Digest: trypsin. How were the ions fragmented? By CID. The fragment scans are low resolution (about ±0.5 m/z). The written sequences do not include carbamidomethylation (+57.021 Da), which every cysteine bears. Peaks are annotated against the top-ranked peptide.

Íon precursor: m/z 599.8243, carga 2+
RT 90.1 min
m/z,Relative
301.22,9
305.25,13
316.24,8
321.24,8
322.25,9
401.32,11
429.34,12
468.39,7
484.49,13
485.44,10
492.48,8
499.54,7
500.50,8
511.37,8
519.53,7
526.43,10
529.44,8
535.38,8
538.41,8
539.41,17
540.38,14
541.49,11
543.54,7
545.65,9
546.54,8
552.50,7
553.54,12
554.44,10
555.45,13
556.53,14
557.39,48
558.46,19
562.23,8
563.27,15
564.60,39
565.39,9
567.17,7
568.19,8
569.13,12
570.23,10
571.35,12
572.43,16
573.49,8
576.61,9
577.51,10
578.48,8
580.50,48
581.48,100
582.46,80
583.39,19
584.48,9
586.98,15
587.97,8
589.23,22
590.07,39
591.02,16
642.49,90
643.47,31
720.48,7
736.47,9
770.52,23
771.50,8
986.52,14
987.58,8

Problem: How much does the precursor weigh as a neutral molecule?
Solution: It comes to 1197.634 Da, via (m/z − 1.00728) × 2.

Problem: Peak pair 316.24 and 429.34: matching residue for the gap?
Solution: Delta = 113.10; match: leucine or isoleucine (L/I) (residue mass 113.08).

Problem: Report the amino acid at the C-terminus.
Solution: R (arginine).

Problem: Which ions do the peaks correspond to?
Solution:
- y5, 642.49
- y6, 770.52
- y9++, 543.54
- b3, 316.24
- b4, 429.34
- b5, 557.39
- b5-H2O, 539.41
- a4, 401.32
- b5 iso1, 558.46
- y5 iso1, 643.47
- y6 iso1, 771.50

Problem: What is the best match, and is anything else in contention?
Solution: LSDLQPQIER
Confidence: 99%
Next best: none found